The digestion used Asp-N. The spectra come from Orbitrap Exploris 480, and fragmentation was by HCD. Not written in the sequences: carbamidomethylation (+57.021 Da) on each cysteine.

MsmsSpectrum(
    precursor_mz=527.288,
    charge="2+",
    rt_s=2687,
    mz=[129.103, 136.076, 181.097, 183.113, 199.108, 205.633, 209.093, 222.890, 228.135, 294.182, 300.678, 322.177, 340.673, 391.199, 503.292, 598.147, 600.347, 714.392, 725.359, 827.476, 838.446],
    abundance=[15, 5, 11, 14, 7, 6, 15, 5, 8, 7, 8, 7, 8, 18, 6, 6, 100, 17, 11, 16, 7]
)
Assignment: EPLNPSRLQ
Est. probability: 99%
Alternative assignments: none
Explained intensity: 62% | Precursor neutral mass: 1052.561 Da | Stretches of unproven order: E1-P2, S6-Q9
Peaks accounted for:
199.108  a2
209.093  b2-H2O
228.135  int(LN)
300.678  y5 2+
322.177  b3-H2O
503.292  y4
600.347  y5
714.392  y6
827.476  y7